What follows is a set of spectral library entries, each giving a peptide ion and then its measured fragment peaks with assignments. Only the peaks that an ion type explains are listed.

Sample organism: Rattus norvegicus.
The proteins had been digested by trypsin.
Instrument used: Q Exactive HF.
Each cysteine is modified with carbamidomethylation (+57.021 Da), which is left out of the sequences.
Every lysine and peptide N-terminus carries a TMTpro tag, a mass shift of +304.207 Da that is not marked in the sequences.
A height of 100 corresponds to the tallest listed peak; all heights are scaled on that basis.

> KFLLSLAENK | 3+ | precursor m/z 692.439
120.081	73	imm(F)
305.215	50	whole tag
442.796	15	b2++
451.320	100	y1
565.365	27	y2
694.406	27	y3
737.516	18	b1
765.444	41	y4
856.591	8	a2
878.527	15	y5
965.560	30	y6
969.675	12	a3
997.669	51	b3
1078.646	17	y7
1110.754	47	b4
1179.775	17	b5-H2O
1197.786	68	b5
1282.876	11	a6
1292.863	12	b6-H2O
1310.871	26	b6
1338.798	12	y9
1381.908	27	b7
1510.950	19	b8
1624.989	11	b9
2075.307	27	prec
Confidence: very high

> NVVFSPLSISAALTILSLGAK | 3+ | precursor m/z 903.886
120.081	12	imm(F)
201.123	6	int. LS
215.139	15	int. LT
254.150	42	int. ISA-H2O
272.161	13	int. ISA
280.166	17	int. SPL-H2O
298.176	8	int. SPL
305.215	6	whole tag
328.223	5	int. LTI
451.320	45	y1
518.325	8	b2
522.357	29	y2
579.379	100	y3
617.395	25	b3
692.463	28	y4
764.463	40	b4
779.495	47	y5
833.484	25	b5-H2O
851.494	98	b5
892.579	32	y6
930.537	12	b6-H2O
948.549	9	b6
1005.662	7	y7
1061.632	50	b7
1106.713	8	y8
1130.653	63	b8-H2O
1148.664	44	b8
1243.738	87	b9-H2O
1261.750	21	b9
1330.769	39	b10-H2O
1348.781	37	b10
1401.806	53	b11-H2O
1419.816	8	b11
1472.846	6	b12-H2O
1490.855	34	b12
1686.977	9	b14-H2O
1704.987	15	b14
Confidence: very high

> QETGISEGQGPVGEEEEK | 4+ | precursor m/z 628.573
141.066	3	int. TG-H2O
155.082	10	int. GP
159.076	5	int. TG
169.134	15	int. PV-CO
186.087	4	int. GQ
187.071	10	int. EG
197.128	5	int. PV
217.082	9	int. SE
226.164	4	y1++
241.082	11	int. EE-H2O
254.150	7	int. GPV
259.092	8	int. EE
305.215	9	whole tag
316.114	5	int. GEE
383.193	4	int. PVGE
433.273	18	b1
451.320	71	y1
562.315	18	b2
562.352	21	y2-H2O
580.363	48	y2
645.353	13	b3-H2O
663.363	21	b3
691.393	11	y3-H2O
702.374	20	b4-H2O
709.405	28	y3
720.385	100	b4
805.474	13	a5
820.437	7	y4-H2O
833.469	46	b5
838.448	18	y4
902.490	7	b6-H2O
920.501	17	b6
967.491	6	y5
1006.502	9	y6-H2O
1024.512	27	y6
1031.533	6	b7-H2O
1049.543	9	b7
1106.566	7	b8
1123.586	5	y7
1220.634	10	y8
1234.624	11	b9
1273.640	7	b10-H2O
1277.655	10	y9
1291.645	24	b10
Confidence: very high

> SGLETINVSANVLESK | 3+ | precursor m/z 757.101
159.076	3	int. SA
186.087	4	int. AN
186.124	12	int. NV-CO
187.144	3	int. TI-CO
214.119	10	int. NV
215.139	4	int. TI
228.134	7	int. IN
273.120	6	int. SAN
285.156	3	int. ANV
305.215	6	whole tag
329.182	6	int. TIN
372.188	8	int. NVSA
392.246	3	b1
449.268	4	b2
451.320	29	y1
534.357	3	a3
538.352	54	y2
562.352	17	b3
649.385	8	y3-H2O
667.395	54	y3
691.395	47	b4
762.468	4	y4-H2O
764.447	5	a5
774.432	53	b5-H2O
780.479	82	y4
792.442	100	b5
877.533	8	a6
879.547	10	y5
887.516	43	b6-H2O
905.526	61	b6
991.578	3	a7
993.590	12	y6
1001.554	7	b7-H2O
1019.569	64	b7
1064.629	5	y7
1090.645	3	a8
1100.623	4	b8-H2O
1118.638	56	b8
1134.633	4	y8-NH3
1151.661	10	y8
1187.661	3	b9-H2O
1188.649	6	b9-NH3
1205.671	12	b9
1258.695	7	b10-H2O
1276.705	3	b10
1373.725	6	b11-NH3
1390.749	6	b11
1471.798	5	b12-H2O
1489.818	24	b12
Confidence: very high

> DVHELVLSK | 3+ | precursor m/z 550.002
110.071	64	imm(H)
237.135	4	int. VH
305.214	19	whole tag
366.177	5	int. VHE
420.241	25	b1
451.320	29	y1
491.316	3	a2
519.310	46	b2
538.352	38	y2
628.374	10	a3
651.436	37	y3
656.369	65	b3
750.505	15	y4
757.417	16	a4
785.411	100	b4
863.588	6	y5
870.500	9	a5
898.495	34	b5
969.568	3	a6
997.563	5	b6
Confidence: very high

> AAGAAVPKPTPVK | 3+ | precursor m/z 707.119
305.214	15	whole tag
348.256	4	a1
376.251	18	b1
447.288	11	b2
451.320	25	y1
502.367	5	int. PK-CO
504.310	7	b3
530.362	16	int. PK
547.352	4	a4
575.347	26	b4
647.440	65	y3
700.468	4	int. AVPK
717.458	10	a6
728.463	13	int. PKPT
745.453	89	b6
748.489	8	y4
827.529	9	y5-H2O
845.541	79	y5
924.583	6	int. PKPTPV
1246.812	11	a8
1274.808	62	b8
1277.844	7	y6
1356.887	4	y7-H2O
1374.897	100	y7
1473.966	8	y8
1545.000	3	y9
1669.027	8	b12
1744.095	4	y12
Confidence: very high